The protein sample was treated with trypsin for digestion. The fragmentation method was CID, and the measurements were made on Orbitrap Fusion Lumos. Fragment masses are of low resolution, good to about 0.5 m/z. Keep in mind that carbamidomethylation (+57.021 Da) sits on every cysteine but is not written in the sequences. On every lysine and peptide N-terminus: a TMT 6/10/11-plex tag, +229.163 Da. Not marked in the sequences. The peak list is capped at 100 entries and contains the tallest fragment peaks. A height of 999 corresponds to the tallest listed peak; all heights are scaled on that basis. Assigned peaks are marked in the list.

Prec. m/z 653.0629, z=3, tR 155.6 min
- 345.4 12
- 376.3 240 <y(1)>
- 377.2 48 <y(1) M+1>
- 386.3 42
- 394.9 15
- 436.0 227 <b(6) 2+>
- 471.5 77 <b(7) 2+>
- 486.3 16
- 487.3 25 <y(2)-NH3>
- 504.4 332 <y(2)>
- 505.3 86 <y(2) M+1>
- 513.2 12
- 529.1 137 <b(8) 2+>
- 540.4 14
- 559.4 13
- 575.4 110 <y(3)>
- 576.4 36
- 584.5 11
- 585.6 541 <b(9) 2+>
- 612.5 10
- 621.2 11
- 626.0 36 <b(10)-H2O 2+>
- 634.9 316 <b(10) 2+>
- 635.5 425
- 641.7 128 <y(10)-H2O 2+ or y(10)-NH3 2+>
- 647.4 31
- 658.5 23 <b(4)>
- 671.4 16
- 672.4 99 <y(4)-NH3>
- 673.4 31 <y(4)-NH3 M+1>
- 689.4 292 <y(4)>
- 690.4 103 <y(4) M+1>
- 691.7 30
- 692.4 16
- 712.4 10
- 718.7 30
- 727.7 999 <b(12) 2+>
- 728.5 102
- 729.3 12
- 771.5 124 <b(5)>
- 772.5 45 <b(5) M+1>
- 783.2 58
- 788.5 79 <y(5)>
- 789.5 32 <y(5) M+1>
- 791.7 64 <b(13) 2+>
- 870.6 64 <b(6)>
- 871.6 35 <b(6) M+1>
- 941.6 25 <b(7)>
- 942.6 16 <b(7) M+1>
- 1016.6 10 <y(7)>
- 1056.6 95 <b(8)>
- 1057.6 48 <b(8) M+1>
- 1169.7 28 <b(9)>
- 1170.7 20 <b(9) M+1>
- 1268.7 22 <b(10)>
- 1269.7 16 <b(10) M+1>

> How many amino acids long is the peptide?
The peptide is 14 residues long.

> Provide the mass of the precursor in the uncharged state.
Mass (neutral) 1956.167 Da, computed as (m/z − 1.00728) × 3.

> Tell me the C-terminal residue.
It is lysine (K).

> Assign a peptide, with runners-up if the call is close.
SLEVLVADLVNAQK
Assignment confidence: 99%

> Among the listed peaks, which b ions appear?
b4, b5, b6, b7, b8, b9, b10, b12 and b13.

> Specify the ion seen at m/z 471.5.
That's b(7) 2+ at m/z 471.5, in other words the first 7 residues (SLEVLVA), charge 2+.

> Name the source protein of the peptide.
E3 ubiquitin-protein ligase XIAP (XIAP, P98170), residues 406 to 419.